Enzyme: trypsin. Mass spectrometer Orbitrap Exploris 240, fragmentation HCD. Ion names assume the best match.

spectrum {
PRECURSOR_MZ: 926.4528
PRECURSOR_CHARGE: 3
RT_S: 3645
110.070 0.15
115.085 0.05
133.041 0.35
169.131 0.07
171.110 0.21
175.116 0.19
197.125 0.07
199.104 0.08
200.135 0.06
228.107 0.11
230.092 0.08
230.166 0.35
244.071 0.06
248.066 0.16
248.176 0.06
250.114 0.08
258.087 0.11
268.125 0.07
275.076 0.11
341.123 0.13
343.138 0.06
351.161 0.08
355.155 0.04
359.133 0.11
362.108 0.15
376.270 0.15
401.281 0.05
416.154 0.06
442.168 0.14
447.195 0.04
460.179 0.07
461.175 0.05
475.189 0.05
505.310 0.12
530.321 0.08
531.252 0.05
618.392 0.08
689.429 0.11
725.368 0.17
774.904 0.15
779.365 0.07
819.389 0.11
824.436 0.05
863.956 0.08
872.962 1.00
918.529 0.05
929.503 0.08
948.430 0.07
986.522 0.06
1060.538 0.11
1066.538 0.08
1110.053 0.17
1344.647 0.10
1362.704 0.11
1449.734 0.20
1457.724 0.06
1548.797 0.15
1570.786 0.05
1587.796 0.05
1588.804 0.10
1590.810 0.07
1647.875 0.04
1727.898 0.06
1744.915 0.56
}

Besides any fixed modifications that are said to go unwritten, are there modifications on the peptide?
Yes, this peptide has carbamidomethylation on C3, carbamidomethylation on C7, a TMT 6/10/11-plex tag on K15 and carbamidomethylation on C17.

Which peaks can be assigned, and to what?
175.12  y1 +R
401.28  y3 +II
530.32  y4 +E
819.39  y6 +C(cam)E
948.43  y7 +E
1362.70  y9 +GK(tmt)
1449.73  y10 +S
725.37  y10++
1548.80  y11 +V
774.90  y11++
1647.88  y12 +V
824.44  y12++
1744.92  y13 +P
872.96  y13++
929.50  y14++ +I
986.52  y15++ +N
1066.54  y16++ +C(cam)
1110.05  y17++ +S
199.10  b2 +TP
359.13  b3 +C(cam)
460.18  b4 +T
1727.90  y13-NH3
863.96  y13-H2O++
341.12  b3-H2O
442.17  b4-H2O
171.11  a2
169.13  int. PV-CO
197.13  int. PV
230.09  int. PC(cam)-CO
248.07  int. SC(cam)
258.09  int. PC(cam)
275.08  int. C(cam)N
362.11  int. SC(cam)N
461.18  int. VSC(cam)N
475.19  int. SC(cam)NI
133.04  imm C(cam)
230.17  tag ion

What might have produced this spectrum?
TPC(cam)TVSC(cam)NIPVVSGK(tmt)EC(cam)EEIIR (almost certain, 99%)

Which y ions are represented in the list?
y1, y3, y4, y6, y7, y9, y10, y11, y12, y13, y14, y15, y16 and y17.

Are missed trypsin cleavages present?
Yes, 1: after K15.